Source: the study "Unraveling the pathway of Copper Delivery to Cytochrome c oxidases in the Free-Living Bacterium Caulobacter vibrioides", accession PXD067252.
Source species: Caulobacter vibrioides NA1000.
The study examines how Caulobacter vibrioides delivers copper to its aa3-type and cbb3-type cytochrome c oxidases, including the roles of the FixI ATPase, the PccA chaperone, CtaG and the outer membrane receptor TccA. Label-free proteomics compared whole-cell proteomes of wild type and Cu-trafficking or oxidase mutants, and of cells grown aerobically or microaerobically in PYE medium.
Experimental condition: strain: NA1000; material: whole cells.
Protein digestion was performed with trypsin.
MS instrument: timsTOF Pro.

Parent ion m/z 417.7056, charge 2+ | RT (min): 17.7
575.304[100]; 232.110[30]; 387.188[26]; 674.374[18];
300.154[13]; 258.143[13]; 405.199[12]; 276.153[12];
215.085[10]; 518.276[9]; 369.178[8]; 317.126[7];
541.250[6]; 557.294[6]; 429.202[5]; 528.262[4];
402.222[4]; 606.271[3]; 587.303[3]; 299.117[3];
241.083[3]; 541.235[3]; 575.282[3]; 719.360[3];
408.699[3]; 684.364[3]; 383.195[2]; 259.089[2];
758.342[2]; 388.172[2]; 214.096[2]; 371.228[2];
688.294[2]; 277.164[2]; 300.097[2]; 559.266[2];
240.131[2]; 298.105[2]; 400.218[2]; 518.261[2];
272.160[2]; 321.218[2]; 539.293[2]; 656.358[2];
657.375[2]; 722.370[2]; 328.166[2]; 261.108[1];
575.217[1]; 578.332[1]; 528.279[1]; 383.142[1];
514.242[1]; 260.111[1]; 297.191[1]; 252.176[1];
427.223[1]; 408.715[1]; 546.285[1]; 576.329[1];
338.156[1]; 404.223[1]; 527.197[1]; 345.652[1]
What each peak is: 232.110 = a(2); 258.143 = y(2)-H2O; 260.111 = b(2); 276.153 = y(2); 299.117 = b(3)-H2O; 300.154 = internal-GLE; 317.126 = b(3); 387.188 = y(3)-H2O; 388.172 = y(3)-NH3; 405.199 = y(3); 408.699 = precursor-H2O++; 518.276 = y(4); 541.250 = b(5)-H2O; 557.294 = y(5)-H2O; 575.304 = y(5); 656.358 = y(6)-H2O; 674.374 = y(6); 688.294 = b(6)
Match: C(+57.02)VGLEEK, probability 99%
Calculated mass: 833.3953 Da
Bonds covered: 6 of 6
Source protein: 3-methylmercaptopropionyl-CoA dehydrogenase (CCNA_00078, A0A0H3C3Q3)
Protein positions: 252-258
Taxon: Caulobacter vibrioides
Measured neutral mass: 833.397 Da